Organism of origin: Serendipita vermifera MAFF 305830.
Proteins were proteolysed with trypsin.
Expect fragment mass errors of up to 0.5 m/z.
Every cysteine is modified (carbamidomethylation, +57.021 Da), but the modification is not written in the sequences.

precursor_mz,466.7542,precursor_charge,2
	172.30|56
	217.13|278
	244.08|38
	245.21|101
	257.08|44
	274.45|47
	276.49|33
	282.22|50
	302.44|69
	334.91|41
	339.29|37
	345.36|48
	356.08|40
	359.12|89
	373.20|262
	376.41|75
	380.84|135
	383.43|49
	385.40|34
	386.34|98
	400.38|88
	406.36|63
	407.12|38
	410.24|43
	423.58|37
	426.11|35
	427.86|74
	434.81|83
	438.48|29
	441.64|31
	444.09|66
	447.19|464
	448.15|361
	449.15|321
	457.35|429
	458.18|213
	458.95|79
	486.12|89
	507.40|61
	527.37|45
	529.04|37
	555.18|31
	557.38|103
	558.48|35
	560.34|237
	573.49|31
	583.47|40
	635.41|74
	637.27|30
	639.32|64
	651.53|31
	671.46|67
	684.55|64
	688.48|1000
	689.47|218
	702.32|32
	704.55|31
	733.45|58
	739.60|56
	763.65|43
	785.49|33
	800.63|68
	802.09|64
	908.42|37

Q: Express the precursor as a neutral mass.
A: M = (m/z − 1.00728) × 2 = 931.494 Da.

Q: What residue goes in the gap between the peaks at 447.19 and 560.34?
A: The residue matching the gap of 113.15 is leucine or isoleucine (L/I), residue mass 113.08.

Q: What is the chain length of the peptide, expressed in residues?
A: Peptide length = 9 residues.

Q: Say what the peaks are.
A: 447.19 (y4), 560.34 (y5 +L), 688.48 (y7 +GA), 245.21 (b2 +MI), 373.20 (b4 +GA), 557.38 (b6 +LA), 217.13 (a2), 457.35 (p-H2O++), 558.48 (b6 13C), 689.47 (y7 13C)

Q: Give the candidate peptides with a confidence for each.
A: MIGALANSR
Assignment confidence: 99%